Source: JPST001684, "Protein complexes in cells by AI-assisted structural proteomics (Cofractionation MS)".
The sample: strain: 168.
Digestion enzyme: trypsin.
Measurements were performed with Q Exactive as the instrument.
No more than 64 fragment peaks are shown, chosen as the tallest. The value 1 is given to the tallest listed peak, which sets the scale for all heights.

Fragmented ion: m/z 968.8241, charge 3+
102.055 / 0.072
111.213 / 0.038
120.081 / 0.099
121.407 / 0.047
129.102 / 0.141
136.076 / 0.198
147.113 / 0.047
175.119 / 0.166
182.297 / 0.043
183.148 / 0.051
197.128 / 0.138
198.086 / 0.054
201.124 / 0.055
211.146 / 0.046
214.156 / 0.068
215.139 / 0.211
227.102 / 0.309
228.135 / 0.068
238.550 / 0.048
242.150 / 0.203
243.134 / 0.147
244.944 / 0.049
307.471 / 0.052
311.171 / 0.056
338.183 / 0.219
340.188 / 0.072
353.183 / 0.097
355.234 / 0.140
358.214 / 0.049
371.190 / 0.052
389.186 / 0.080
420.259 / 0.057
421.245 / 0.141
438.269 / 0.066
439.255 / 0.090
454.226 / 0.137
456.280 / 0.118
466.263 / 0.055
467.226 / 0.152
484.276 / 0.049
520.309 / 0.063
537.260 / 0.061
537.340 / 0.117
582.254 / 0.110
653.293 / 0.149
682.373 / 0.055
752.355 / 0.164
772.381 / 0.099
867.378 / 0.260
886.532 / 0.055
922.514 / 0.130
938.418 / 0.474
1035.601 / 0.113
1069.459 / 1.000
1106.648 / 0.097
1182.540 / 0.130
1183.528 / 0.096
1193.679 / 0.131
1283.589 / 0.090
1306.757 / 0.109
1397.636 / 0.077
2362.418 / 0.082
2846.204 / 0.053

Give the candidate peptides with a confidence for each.
QLLTVLEIEEPELNTIMADVADEYR
How sure: 0.99

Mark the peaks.
102.055 E immonium
136.076 Y immonium
175.119 y1
197.128 int(LT-H2O)
201.124 int(TV)
214.156 a2
215.139 int(LT)
227.102 int(EP)
228.135 int(LN)
242.150 b2
243.134 int(LE)
338.183 y2
340.188 int(PEL)
355.234 b3
438.269 b4-H2O
439.255 b4-NH3
456.280 b4
467.226 y3
537.340 b5-H2O
582.254 y4
653.293 y5
752.355 y6
867.378 y7
938.418 y8
1069.459 y9
1182.540 y10
1283.589 y11
1397.636 y12